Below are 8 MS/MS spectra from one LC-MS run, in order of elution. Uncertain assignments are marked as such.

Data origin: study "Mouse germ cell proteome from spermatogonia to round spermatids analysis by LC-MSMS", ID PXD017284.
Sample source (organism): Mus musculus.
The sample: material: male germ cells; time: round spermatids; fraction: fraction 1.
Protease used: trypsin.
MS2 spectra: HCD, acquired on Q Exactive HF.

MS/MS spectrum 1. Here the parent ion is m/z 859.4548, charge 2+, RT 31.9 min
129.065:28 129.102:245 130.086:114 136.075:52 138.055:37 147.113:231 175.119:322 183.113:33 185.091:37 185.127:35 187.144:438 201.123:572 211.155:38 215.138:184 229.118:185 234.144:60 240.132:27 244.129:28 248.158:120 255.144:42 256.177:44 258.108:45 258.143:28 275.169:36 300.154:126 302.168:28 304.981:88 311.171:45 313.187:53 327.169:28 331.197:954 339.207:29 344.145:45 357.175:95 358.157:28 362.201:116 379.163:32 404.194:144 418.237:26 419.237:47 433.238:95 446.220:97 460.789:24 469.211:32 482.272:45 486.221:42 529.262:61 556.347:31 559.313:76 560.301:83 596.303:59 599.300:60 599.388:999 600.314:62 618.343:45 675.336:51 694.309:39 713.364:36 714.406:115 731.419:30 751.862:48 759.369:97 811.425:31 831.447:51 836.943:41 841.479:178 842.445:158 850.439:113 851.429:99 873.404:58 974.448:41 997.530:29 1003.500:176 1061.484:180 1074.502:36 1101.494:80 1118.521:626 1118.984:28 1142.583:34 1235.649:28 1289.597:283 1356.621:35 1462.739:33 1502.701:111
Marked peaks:
175.12	y(1)
599.39	y(5)
997.53	y(9)
256.18	b(2)
482.27	b(4)
1003.50	b(9)
1118.52	b(10)
811.43	y(7)-H2O
1101.49	b(10)-NH3
850.44	precursor-NH3 2+
Best hit: RVPEHTPADDPTLLR as its M+1 isotope
Conf.: tentative, 60%
Neutral mass: 1716.895 Da (M+1 peak)

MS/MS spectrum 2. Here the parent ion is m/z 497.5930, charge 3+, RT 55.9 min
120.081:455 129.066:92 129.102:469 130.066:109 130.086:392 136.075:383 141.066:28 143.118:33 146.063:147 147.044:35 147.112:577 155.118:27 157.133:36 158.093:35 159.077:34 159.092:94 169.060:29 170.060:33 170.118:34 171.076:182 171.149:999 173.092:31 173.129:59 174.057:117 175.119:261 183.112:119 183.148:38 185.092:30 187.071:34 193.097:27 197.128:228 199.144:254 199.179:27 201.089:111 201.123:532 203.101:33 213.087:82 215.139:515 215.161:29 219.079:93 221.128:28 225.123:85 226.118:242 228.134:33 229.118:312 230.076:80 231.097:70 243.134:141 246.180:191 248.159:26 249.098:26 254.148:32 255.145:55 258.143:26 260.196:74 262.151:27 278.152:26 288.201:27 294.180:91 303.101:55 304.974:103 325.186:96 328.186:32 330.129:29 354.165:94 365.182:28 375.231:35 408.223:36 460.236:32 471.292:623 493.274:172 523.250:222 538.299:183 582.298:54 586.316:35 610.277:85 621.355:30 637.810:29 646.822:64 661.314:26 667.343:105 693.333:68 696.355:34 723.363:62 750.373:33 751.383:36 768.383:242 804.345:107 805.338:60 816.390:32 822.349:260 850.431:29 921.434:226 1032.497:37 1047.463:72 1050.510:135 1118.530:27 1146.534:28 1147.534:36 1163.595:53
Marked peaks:
147.11	y(1)
246.18	y(2)
471.29	y(4)
586.32	y(5)
850.43	y(7)
1050.51	y(9)
1163.60	y(10)
582.30	y(10) 2+
646.82	y(11) 2+
696.36	y(12) 2+
199.14	b(2)
328.19	b(3)
129.10	y(1)-H2O
130.09	y(1)-NH3
1032.50	y(9)-H2O
637.81	y(11)-H2O 2+
171.15	a(2)
325.19	PQV internal
Best hit: VVEIEAEIDPQVK and a sodium ion in place of a proton (+21.982 Da), position not fixed by the fragments
Conf.: good, 90%
Neutral mass: 1489.757 Da

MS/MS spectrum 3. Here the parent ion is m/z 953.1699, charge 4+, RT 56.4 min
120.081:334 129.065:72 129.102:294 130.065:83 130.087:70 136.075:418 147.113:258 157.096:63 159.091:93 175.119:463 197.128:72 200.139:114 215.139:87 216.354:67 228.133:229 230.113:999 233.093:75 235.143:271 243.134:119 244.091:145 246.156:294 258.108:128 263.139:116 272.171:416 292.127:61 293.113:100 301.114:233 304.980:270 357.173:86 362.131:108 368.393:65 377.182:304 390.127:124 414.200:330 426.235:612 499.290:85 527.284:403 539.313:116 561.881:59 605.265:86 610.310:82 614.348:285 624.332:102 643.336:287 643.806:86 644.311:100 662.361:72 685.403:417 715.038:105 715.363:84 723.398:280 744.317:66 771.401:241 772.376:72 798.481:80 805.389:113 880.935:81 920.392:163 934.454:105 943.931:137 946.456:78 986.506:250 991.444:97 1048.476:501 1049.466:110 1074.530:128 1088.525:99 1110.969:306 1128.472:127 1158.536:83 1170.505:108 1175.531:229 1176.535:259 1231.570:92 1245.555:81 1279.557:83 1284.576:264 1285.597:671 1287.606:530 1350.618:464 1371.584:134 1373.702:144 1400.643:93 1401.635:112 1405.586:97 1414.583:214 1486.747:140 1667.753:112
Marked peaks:
175.12	y(1)
272.17	y(2)
499.29	y(4)
643.34	y(6)
771.40	y(7)
1158.54	y(11)
1245.56	y(12)
1405.59	y(13)
1110.97	y(20) 2+
1231.57	y(22) 2+
605.27	b(5)
120.08	Imm-F
136.08	Imm-Y
Best hit: FNQSQLEAGENEQITIADDHYC[Carbamidomethyl]SSGQDQGSQVPR as its M+1 isotope
Conf.: fair, 80%
Other possibilities: FNQSQLEAGEN[Deamidated]EQITIADDHYC[Carbamidomethyl]SSGQDQGSQVPR [speculative, 5%]
A deamidated peptide is hard to tell from a heavier isotope of the unmodified one.
Neutral mass: 3808.650 Da (M+1 peak)

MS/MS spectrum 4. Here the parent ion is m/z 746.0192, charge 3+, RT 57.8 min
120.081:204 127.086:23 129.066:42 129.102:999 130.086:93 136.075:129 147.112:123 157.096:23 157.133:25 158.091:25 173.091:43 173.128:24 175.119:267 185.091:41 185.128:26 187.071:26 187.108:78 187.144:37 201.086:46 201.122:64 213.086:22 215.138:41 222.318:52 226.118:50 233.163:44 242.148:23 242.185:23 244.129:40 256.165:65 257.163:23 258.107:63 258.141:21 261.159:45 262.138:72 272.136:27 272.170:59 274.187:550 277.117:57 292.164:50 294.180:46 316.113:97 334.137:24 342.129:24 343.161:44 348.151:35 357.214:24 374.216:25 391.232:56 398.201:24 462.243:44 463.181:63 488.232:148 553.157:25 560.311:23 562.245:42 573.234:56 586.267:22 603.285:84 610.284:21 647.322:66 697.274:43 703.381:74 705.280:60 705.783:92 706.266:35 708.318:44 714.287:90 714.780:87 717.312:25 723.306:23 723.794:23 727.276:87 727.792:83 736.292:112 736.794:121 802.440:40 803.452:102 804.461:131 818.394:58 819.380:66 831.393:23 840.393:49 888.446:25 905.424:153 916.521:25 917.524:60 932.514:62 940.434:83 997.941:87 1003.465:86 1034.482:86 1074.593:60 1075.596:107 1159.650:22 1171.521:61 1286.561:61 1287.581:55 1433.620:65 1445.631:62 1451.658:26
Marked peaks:
175.12	y(1)
274.19	y(2)
703.38	y(6)
818.39	y(7)
905.42	y(8)
1034.48	y(9)
1171.52	y(10)
586.27	y(10) 2+
1286.56	y(11)
1433.62	y(12)
717.31	y(12) 2+
940.43	y(16) 2+
997.94	y(17) 2+
242.19	b(2)
357.21	b(3)
158.09	y(1)-NH3
257.16	y(2)-NH3
708.32	y(12)-H2O 2+
334.14	DAF internal
463.18	DAFE internal
120.08	Imm-F
Best hit: IKDAFEVFDHESN[Deamidated]NTVDVR
Conf.: good, 90%
Other possibilities: IKDAFEVFDHESNN[Deamidated]TVDVR [speculative, 10%]
Positional isomers that this scan does not fully resolve.
Molecular formula: C97H146N26O35; Precursor mass error: -3.9 ppm; Cleavages seen: 11 of 18; Neutral mass: 2235.036 Da

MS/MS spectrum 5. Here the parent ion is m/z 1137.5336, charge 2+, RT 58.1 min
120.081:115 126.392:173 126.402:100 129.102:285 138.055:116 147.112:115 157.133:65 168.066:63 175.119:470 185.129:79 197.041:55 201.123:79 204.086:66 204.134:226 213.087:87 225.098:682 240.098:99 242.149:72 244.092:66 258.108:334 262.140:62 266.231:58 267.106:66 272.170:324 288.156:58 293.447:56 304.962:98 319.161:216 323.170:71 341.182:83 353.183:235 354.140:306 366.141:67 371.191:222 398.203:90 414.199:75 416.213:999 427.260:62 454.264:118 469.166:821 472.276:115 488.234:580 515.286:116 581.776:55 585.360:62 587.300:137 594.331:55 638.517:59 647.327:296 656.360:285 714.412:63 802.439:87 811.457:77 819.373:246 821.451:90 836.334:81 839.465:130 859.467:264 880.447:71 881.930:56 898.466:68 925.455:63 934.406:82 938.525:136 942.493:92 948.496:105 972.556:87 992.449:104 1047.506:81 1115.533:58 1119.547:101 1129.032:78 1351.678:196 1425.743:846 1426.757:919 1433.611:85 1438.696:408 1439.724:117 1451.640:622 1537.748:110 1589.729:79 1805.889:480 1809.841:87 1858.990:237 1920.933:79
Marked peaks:
175.12	y(1)
802.44	y(7)
859.47	y(8)
972.56	y(9)
1351.68	y(12)
1438.70	y(13)
1805.89	y(17)
1920.93	y(18)
225.10	b(2)
354.14	b(3)
469.17	b(4)
1129.03	precursor-NH3 2+
353.18	EQI-H2O internal
371.19	EQI internal
Best hit: SHEDPGNVSYSEIGGLSEQIR
Conf.: good, 90%
Molecular formula: C95H148N28O37; Precursor mass error: -1.5 ppm; Cleavages seen: 9 of 20; Neutral mass: 2273.053 Da

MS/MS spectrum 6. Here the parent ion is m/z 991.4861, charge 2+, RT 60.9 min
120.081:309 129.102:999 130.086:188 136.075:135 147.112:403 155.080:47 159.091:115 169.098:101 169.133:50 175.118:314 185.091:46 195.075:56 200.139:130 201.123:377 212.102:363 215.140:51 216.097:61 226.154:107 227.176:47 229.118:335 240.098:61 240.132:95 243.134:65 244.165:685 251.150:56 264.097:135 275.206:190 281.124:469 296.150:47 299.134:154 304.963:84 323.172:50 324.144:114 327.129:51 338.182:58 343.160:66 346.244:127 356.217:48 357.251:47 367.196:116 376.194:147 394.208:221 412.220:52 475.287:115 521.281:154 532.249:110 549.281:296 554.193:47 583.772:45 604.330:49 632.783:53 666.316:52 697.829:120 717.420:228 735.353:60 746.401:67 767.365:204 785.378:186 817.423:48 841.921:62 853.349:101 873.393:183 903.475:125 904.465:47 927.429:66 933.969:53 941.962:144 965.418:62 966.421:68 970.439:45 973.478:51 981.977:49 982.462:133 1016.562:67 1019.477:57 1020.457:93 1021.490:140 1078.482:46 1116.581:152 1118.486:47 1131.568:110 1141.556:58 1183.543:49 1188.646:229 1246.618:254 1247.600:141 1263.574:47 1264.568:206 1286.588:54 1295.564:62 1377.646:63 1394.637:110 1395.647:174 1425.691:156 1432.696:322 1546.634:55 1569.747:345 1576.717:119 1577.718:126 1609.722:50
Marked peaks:
147.11	y(1)
275.21	y(2)
346.24	y(3)
475.29	y(4)
604.33	y(5)
717.42	y(6)
903.48	y(8)
1016.56	y(9)
1131.57	y(10)
1246.62	y(11)
1432.70	y(12)
1569.75	y(13)
785.38	y(13) 2+
841.92	y(14) 2+
933.97	y(16) 2+
212.10	b(2)
299.13	b(3)
412.22	b(4)
549.28	b(5)
735.35	b(6)
965.42	b(8)
1078.48	b(9)
1264.57	b(11)
632.78	b(11) 2+
1377.65	b(12)
129.10	y(1)-H2O
130.09	y(1)-NH3
195.08	b(2)-NH3
281.12	b(3)-H2O
394.21	b(4)-H2O
532.25	b(5)-NH3
521.28	a(5)
981.98	precursor-H2O 2+
982.46	precursor-NH3 2+
338.18	SIH internal
159.09	Imm-W
966.42	b(8) isotope
Best hit: NPSIHWDDIADLEEAKK as its M+1 isotope
Conf.: firm, 99%
Molecular formula: C87H133N23O30; Cleavages seen: 15 of 16; Neutral mass: 1980.958 Da (M+1 peak)

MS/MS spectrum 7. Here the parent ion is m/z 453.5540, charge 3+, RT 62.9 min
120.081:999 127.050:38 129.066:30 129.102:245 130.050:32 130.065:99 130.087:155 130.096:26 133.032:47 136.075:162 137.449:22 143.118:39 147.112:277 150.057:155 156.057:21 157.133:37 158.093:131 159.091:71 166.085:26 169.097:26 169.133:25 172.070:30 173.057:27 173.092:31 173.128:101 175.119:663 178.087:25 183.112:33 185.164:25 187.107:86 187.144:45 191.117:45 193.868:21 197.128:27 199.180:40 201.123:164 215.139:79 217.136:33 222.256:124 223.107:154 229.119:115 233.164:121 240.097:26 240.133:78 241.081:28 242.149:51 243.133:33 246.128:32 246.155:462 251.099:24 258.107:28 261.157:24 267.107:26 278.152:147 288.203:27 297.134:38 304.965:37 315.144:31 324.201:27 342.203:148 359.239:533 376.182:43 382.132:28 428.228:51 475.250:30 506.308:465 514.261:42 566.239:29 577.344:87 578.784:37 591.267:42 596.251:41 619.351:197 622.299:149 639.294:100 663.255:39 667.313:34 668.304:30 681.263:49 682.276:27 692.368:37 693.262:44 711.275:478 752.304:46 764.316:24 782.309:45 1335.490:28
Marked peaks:
175.12	y(1)
246.16	y(2)
359.24	y(3)
506.31	y(4)
577.34	y(5)
201.12	b(2)
596.25	b(5)
711.28	b(6)
782.31	b(7)
158.09	y(1)-NH3
183.11	b(2)-H2O
693.26	b(6)-H2O
173.13	a(2)
215.14	IE-CO internal
233.16	FL-CO internal
243.13	IE internal
258.11	DAA internal
261.16	FL internal
120.08	Imm-F
Best hit: ISEIEDAAFLAR plus an aluminium ion in place of three protons (+23.958 Da), site not determined
Conf.: good, 90%
Neutral mass: 1357.640 Da

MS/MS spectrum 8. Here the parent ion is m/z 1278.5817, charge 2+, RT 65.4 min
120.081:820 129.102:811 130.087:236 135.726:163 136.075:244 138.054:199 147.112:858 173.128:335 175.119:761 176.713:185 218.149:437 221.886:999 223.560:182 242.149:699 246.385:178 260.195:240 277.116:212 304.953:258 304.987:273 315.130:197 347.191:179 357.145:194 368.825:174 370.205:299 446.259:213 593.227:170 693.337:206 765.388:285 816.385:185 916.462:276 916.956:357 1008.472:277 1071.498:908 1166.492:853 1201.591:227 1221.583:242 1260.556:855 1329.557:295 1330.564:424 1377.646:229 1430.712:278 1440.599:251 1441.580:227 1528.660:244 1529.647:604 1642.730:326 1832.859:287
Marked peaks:
147.11	y(1)
218.15	y(2)
347.19	y(3)
446.26	y(4)
1166.49	y(11)
1329.56	y(12)
1528.66	y(14)
242.15	b(2)
370.21	b(3)
129.10	y(1)-H2O
130.09	y(1)-NH3
1440.60	y(13)-NH3
315.13	QAD internal
136.08	Imm-Y
1330.56	y(12) isotope
Best hit: LQQADEDLLAQYGNDDSTMVEAK as its M+2 isotope
Conf.: good, 85%
Molecular formula: C106H168N28O43S; Cleavages seen: 9 of 22; Neutral mass: 2555.149 Da (M+2 peak)